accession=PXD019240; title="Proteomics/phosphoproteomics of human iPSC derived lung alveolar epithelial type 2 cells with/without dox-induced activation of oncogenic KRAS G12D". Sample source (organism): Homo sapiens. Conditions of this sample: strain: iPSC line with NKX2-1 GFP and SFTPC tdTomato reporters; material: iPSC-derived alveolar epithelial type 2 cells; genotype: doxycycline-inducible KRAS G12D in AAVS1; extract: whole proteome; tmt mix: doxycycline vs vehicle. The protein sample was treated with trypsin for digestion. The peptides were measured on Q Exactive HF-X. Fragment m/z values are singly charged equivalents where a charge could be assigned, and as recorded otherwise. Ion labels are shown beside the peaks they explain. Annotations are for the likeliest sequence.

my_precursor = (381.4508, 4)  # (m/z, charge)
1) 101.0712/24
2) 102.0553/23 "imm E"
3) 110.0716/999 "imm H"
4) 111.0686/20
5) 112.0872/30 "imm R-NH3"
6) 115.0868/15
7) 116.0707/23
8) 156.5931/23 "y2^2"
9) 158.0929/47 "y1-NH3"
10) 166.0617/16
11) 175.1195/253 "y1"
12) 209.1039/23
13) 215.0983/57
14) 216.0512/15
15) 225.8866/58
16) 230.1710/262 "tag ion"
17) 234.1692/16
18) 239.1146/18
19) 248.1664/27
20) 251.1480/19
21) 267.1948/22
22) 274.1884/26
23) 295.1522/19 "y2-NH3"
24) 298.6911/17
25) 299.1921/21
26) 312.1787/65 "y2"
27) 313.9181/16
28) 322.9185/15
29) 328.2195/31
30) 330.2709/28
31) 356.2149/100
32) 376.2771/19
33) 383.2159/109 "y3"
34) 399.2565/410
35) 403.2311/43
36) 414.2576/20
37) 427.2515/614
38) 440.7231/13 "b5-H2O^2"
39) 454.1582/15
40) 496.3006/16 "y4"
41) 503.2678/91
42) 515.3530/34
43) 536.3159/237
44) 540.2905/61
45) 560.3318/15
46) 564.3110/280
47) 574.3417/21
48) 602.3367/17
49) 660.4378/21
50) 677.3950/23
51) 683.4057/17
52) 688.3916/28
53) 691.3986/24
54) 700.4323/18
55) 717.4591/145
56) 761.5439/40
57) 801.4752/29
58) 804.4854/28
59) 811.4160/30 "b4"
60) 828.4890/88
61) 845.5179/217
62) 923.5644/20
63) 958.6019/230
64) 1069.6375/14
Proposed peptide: (tmt)-DTHK(succ)SEIAHR
Confidence: 60%
Runners-up: none found
Precursor neutral mass: 1521.774 Da